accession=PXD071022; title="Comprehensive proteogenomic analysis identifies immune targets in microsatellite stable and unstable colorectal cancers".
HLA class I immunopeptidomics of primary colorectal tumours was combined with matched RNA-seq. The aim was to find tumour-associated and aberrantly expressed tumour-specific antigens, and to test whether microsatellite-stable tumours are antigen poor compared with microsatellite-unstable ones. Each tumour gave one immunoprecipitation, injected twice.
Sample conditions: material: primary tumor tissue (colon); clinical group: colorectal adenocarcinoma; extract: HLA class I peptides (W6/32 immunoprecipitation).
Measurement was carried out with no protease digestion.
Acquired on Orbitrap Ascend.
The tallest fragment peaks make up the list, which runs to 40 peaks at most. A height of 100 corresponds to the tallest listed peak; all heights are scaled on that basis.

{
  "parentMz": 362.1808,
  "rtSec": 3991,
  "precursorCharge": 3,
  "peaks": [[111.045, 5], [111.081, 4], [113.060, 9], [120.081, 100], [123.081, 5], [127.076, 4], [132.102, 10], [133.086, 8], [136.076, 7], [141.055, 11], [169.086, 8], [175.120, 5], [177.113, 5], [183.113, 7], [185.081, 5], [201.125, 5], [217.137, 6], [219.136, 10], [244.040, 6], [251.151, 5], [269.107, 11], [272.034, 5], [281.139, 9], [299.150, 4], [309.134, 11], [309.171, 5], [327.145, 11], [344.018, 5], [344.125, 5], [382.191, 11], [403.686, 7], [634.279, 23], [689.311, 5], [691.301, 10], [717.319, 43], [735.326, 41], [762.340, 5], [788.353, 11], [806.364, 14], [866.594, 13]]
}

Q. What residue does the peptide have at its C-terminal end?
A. It is leucine or isoleucine (L/I).

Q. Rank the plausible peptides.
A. {"MHLHDTAFI": 0.99}

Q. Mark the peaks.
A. imm(F) (120.081), y1 (132.102), internal-HL (251.151), b2 (269.107), b3 (382.191), b7(2+) (403.686), b5 (634.279), b6-H2O (717.319), b6 (735.326), b7-H2O (788.353), b7 (806.364)

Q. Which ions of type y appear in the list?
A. y1.

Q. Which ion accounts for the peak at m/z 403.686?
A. Identity of m/z 403.686: b7(2+) - the first 7 residues (MHLHDTA), charge 2+.

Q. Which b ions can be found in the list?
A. b2, b3, b5, b6 and b7.

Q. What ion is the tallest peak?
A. That's imm(F) at m/z 120.081, in other words the immonium ion of phenylalanine.